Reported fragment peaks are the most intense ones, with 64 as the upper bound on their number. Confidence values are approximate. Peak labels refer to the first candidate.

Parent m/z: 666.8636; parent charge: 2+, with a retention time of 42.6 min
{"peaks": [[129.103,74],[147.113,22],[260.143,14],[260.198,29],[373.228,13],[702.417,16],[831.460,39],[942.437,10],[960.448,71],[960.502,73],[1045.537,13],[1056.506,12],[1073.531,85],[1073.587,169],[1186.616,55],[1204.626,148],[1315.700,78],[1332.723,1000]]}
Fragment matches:
y(1) +K	147.113
y(2) +L	260.198
y(6)	702.417
y(7) +E	831.460
y(8) +E	960.502
y(9) +L	1073.587
y(10) +M	1204.626
b(2) +KM	260.143
b(3) +L	373.228
b(8)	960.448
b(9) +I	1073.531
b(10) +L	1186.616
y(1)-H2O	129.103
b(8)-H2O	942.437
b(9)-NH3	1056.506
a(9)	1045.537
precursor	1332.723
First choice: KMLEENTNILK
Chance of being right: 99%
Competing matches: none found
Modified residues: none
Chemical formula: C57H101N15O19S
Precursor error: +0.6 ppm
Matched intensity: 96%
Cleavages seen: 8 of 10
Protein: Tropomodulin-3 (TMOD3, Q9NYL9)
Residues: 307-317
Protein's organism: Homo sapiens
Precursor neutral mass: 1331.713 Da

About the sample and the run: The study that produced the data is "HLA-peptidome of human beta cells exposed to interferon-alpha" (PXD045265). Sample: Homo sapiens. Recorded for this sample: strain: ECN90 beta-cell line; material: pancreatic beta cells; treatment: interferon-alpha; fraction: odd HPLC fractions pool. Enzyme field: none; sample not digested. Measured on Q Exactive HF.